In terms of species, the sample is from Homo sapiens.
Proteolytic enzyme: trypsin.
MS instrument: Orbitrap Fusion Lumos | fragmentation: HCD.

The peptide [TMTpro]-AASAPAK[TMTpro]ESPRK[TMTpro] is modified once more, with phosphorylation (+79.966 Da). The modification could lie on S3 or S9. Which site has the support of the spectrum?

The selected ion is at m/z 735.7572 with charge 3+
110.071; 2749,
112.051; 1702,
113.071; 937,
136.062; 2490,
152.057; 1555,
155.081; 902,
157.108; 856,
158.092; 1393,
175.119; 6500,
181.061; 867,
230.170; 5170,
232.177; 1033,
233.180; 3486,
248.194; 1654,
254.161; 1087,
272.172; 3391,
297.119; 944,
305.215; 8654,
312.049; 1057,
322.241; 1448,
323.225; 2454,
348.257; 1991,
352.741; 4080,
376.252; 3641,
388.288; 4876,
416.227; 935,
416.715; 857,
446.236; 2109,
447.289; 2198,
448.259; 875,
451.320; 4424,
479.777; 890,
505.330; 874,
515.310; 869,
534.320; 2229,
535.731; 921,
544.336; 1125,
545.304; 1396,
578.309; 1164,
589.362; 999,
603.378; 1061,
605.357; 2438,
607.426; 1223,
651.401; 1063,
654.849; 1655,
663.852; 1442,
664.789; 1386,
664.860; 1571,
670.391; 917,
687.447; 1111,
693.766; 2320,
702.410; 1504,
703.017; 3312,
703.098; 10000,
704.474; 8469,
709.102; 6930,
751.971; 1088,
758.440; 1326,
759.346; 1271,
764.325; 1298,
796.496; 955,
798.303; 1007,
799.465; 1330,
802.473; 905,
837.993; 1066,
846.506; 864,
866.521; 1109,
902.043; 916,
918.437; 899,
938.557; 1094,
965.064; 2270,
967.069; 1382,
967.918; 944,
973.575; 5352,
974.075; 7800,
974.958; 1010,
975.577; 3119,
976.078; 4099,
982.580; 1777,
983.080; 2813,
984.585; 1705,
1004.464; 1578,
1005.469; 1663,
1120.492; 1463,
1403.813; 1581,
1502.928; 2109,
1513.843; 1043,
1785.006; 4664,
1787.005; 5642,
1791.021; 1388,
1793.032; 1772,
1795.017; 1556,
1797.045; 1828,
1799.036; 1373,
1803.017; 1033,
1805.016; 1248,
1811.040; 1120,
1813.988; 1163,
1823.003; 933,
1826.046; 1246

Placement on S9 fits b3 at 534.320, b7^2 at 603.378 and b4 at 605.357; placement on S3 does not. Assigned site S9: [TMTpro]-AASAPAK[TMTpro]ES[Phospho]PRK[TMTpro].

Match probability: 99%
Explained peaks:
m/z 703.10: p-H3PO4^3
m/z 305.22: cleaved tag
m/z 704.47: y3
m/z 451.32: y1
m/z 352.74: y3^2
m/z 376.25: b1
m/z 605.36: b4
m/z 534.32: b3
m/z 447.29: b2
m/z 1502.93: y8-H3PO4
m/z 348.26: a1
m/z 1403.81: b9-H3PO4
m/z 702.41: b5
m/z 607.43: y2
m/z 687.45: y3-NH3
m/z 866.52: y11-H3PO4^2
m/z 751.97: y8-H3PO4^2
m/z 603.38: b7^2